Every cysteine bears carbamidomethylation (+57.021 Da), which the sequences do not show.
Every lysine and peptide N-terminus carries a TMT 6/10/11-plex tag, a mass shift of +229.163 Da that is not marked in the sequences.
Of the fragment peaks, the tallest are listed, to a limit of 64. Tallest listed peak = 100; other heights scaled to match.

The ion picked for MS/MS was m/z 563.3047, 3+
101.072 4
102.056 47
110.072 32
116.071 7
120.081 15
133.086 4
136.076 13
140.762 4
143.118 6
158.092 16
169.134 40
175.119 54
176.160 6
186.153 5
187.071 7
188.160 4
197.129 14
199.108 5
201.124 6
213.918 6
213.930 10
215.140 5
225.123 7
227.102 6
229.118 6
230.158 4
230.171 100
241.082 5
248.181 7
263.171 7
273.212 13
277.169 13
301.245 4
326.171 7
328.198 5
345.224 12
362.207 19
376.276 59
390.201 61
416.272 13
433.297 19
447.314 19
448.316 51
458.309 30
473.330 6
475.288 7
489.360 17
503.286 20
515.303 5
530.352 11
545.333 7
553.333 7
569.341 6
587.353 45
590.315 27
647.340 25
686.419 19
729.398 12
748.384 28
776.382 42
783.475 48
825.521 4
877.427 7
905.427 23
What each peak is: 175.12 = y1+ | 345.22 = y3+ | 458.31 = y4+ | 587.35 = y5+ | 686.42 = y6+ | 783.48 = y7+ | 390.20 = b1+ | 503.29 = b2+ | 590.32 = b3+ | 647.34 = b4+ | 776.38 = b5+ | 905.43 = b6+ | 158.09 = y1-NH3+ | 328.20 = y3-NH3+ | 569.34 = y5-H2O+ | 362.21 = a1+ | 475.29 = a2+ | 748.38 = a5+ | 877.43 = a6+ | 169.13 = internal PV-CO | 187.07 = internal GE | 197.13 = internal PV | 199.11 = internal EP-CO | 201.12 = internal LS | 227.10 = internal EP | 229.12 = internal VE | 326.17 = internal EPV | 102.06 = immonium E | 230.17 = whole tag
Call: CLSGEEPVELGLR
Reliability: 99%
Explained intensity: 64% | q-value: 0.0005 | Source protein: Obscurin (Obscn, A2AAJ9) | Residues: 8326-8338 | Protein's organism: Mus musculus | Order not shown by the fragments: G11-L12

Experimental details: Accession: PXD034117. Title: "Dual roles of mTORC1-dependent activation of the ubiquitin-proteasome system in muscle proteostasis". In terms of species, the sample is from Mus musculus. The sample: material: skeletal muscle. The protease used was trypsin. What were the spectra measured on? Q Exactive HF.